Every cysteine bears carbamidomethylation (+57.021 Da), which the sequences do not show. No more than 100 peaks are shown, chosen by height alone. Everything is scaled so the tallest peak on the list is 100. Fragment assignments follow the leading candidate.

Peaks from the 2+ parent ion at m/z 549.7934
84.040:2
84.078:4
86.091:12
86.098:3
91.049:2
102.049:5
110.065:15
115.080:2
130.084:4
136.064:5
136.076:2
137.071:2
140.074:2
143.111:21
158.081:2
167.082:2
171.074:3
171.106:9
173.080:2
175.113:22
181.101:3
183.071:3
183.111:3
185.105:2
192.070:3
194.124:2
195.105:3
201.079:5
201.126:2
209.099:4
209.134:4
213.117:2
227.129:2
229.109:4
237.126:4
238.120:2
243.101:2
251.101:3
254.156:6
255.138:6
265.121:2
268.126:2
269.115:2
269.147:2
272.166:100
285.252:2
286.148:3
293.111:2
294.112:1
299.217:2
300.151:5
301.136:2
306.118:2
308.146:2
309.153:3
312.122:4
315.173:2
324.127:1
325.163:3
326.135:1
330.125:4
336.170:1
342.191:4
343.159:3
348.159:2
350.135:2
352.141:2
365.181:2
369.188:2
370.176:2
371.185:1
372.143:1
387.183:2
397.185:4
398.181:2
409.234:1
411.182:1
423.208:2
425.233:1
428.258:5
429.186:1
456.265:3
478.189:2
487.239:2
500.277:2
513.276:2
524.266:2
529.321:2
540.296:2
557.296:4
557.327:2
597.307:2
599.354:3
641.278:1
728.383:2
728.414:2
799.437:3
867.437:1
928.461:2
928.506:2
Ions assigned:
272.166,y2 +PR
500.277,y4 +LD
599.354,y5 +V
728.383,y6 +E
799.437,y7 +A
928.461,y8 +E
300.151,b3 +GIE
371.185,b4 +A
254.156,y2-H2O
255.138,y2-NH3
369.188,y3-H2O
330.125,int EAE
425.233,int VLDP
86.098,imm. L/I
Proposed sequence: GIEAEVLDPR - almost certain
Modified residues: none
Error: +0.5 ppm
Matched intensity: 34%
Bond coverage: 6 of 9
From protein: Acetoin:2,6-dichlorophenolindophenol oxidoreductase subunit beta (acoB, O34591)
Protein's organism: Bacillus subtilis
Measured neutral mass: 1097.572 Da

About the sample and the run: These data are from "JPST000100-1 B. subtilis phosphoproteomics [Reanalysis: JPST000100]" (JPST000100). The sample was prepared from Bacillus subtilis. Recorded for this sample: extract: phosphopeptide enrichment. Protein cleavage by trypsin. Data were collected on TripleTOF 5600.